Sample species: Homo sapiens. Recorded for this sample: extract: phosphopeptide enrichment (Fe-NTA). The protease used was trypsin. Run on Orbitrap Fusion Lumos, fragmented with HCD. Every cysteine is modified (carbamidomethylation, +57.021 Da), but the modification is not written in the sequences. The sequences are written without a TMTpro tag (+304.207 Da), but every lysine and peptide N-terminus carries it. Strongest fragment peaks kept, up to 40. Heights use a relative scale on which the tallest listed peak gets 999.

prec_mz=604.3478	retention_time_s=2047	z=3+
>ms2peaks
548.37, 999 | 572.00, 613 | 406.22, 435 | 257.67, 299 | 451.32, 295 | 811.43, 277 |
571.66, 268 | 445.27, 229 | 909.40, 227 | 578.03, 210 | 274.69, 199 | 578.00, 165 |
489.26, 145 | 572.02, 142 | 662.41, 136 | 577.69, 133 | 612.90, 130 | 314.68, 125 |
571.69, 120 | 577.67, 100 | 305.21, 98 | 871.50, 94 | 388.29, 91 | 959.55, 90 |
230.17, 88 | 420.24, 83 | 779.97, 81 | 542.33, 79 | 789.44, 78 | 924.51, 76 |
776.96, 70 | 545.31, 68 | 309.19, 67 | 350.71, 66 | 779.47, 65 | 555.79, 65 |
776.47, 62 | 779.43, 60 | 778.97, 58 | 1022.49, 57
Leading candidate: DS[Phospho]PFKPK
Confidence: near certain, 99%
Molecular formula: C62[13C]21H135N12[15N]6O23P
Calculated monoisotopic mass: 1810.0212 Da
Matched intensity: 33%
Cleavages seen: 4 of 6
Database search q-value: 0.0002
Protein: Retinoblastoma-binding protein 5 (RBBP5, Q15291)
Position in protein: 496-502
Observed mass: 1810.022 Da
Peak assignments: y1 (451.32); y2 (548.37); y2^2 (274.69); y5^2 (612.90); b1 (420.24); b2-98 (489.26); parent-98^3 (571.69); whole tag (305.21); parent-98^3 13C (572.02)